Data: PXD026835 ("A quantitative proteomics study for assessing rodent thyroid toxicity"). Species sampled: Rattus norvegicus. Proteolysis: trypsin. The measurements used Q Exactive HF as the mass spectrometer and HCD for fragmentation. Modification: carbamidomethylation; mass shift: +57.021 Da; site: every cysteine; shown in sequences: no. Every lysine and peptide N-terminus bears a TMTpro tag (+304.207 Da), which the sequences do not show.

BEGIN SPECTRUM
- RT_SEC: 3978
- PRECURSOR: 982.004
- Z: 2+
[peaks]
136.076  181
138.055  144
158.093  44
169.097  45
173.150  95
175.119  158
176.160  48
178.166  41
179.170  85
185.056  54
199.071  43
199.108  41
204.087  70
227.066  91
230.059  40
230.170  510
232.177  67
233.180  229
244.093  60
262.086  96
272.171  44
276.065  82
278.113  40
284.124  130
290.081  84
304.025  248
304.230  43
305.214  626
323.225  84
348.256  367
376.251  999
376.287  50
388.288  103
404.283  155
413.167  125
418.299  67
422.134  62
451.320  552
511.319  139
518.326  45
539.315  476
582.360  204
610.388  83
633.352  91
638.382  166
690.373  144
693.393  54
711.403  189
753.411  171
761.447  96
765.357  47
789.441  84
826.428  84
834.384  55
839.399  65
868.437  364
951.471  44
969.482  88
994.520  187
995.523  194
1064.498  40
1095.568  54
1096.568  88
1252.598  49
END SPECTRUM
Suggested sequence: AYVDDTPADEMK [0.99]
PTMs: only the fixed ones
Molecular formula: C73[13C]14H137N15[15N]4O29S
Intensity explained: 60%
Backbone bonds with an ion: 10 of 11
Observed mass: 1961.993 Da
Residues whose order the peaks leave open: P7-A8
What each peak is:
136.076	immonium Y
169.097	int(PA)
199.108	int(TP)
284.124	int(PAD)
305.214	tag ion
348.256	a1
376.251	b1
413.167	int(PADE)
451.320	y1
511.319	a2
539.315	b2
582.360	y2
610.388	a3
638.382	b3
693.393	y3-H2O
711.403	y3
753.411	b4
826.428	y4
868.437	b5
951.471	b6-H2O
969.482	b6
994.520	y6
995.523	y6 13C
1095.568	y7
1252.598	b9